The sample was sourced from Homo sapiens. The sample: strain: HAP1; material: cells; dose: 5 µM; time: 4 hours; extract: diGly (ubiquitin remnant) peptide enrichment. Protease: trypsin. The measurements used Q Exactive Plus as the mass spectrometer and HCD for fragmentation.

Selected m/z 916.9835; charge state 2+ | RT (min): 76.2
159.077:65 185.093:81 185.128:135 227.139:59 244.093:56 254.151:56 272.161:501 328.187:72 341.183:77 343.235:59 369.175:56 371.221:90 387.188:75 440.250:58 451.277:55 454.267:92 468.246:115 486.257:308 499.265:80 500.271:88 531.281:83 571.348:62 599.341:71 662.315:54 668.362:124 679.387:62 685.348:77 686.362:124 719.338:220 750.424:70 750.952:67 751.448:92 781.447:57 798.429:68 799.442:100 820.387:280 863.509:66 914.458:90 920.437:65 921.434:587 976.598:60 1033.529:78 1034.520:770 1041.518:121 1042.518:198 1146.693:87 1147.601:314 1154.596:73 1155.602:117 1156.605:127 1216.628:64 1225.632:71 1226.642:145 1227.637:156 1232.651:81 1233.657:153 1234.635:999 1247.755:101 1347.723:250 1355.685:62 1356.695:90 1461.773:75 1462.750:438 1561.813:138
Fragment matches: 185.128 y1 +R(+10.01), 531.281 y5, 662.315 y6 +M, 719.338 y7 +G, 820.387 y8 +T, 921.434 y9 +T, 1034.520 y10 +L, 1147.601 y11 +I, 1234.635 y12 +S, 1347.723 y13 +I, 1462.750 y14 +D, 159.077 b2 +TG, 272.161 b3 +I, 486.257 b5 +VD, 599.341 b6 +I, 1561.813 b16, 1216.628 y12-H2O, 254.151 b3-H2O, 468.246 b5-H2O, 668.362 b7-H2O, 781.447 b8-H2O, 571.348 a6, 328.187 int. IVD
Peptide call: TGIVDISILTTGMSATSR(+10.01) 99%
Modifications: a heavy SILAC label on R18; Elemental formula: C70[13C]6H135N17[15N]4O28S; Monoisotopic mass: 1831.9589 Da; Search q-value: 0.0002; From protein: DNA replication licensing factor MCM4 (MCM4, P33991); Location: 778-795; Order not fixed by the main ion series: T1-G2, S14-T16